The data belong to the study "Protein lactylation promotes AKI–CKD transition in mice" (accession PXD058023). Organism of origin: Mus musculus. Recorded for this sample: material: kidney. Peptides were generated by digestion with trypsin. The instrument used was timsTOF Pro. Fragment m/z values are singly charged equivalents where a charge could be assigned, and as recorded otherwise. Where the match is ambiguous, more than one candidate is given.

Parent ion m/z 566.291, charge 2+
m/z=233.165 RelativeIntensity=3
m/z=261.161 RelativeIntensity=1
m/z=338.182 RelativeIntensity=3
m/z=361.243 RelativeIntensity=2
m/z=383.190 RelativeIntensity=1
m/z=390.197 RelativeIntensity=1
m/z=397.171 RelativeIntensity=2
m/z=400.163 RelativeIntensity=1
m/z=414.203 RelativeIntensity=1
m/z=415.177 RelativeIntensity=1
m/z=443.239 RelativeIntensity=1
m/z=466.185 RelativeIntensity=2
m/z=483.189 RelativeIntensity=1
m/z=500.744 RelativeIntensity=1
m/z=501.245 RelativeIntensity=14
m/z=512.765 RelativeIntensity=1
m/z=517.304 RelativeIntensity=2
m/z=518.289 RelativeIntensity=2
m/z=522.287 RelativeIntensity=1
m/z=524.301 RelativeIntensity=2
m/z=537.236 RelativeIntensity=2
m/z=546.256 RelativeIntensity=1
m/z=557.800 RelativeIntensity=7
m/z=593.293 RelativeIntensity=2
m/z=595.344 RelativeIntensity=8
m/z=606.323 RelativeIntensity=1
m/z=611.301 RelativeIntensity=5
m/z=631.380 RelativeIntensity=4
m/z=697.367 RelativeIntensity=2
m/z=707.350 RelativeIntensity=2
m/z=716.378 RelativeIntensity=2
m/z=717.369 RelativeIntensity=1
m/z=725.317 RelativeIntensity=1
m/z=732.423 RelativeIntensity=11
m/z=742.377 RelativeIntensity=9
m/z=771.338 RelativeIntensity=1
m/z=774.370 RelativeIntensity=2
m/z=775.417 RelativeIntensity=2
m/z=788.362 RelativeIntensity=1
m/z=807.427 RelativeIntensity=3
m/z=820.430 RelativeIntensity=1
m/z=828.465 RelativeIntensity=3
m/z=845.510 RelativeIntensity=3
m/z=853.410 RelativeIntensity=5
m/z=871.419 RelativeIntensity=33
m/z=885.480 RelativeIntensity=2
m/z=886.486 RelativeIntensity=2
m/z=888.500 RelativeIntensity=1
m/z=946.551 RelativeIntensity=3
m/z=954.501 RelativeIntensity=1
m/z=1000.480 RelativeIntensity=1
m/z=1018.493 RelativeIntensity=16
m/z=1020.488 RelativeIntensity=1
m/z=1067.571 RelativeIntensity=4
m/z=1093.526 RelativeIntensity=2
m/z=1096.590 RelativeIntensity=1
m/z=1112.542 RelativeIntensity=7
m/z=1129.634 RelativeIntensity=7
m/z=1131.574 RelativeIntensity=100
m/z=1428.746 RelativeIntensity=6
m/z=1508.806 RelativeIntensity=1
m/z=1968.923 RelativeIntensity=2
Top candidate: LFEM(ox)AYK(hib)K - very likely
Molecular formula: C53H82N10O15S
Bonds covered: 6 of 7
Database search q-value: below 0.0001
Organism: Mus musculus
Precursor neutral mass: 1130.567 Da
Assignments: 233.165 = a2 | 261.161 = b2 | 361.243 = y2 | 390.197 = b3 | 500.744 = y7-H2O^2+ | 524.301 = y3 | 537.236 = b4 | 595.344 = y4 | 742.377 = y5 | 771.338 = b6 | 807.427 = y6-CH4SO | 853.410 = y6-H2O | 871.419 = y6 | 1000.480 = y7-H2O | 1018.493 = y7 | 1131.574 = parent